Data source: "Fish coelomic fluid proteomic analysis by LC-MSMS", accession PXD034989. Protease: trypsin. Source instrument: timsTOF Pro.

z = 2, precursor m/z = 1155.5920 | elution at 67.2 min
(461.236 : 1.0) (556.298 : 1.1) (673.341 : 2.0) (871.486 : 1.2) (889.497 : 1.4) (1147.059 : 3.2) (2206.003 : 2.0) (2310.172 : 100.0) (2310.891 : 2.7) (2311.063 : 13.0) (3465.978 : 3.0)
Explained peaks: 2310.172 -> precursor, 1147.059 -> precursor-NH3++, 673.341 -> y5, 889.497 -> b8, 871.486 -> b8-H2O, 461.236 -> b4-H2O
Candidates, best first:
- YLTTPITVGPSSGLSYPTHYR (0.60)
- something else (0.40)
Precursor neutral mass: 2309.169 Da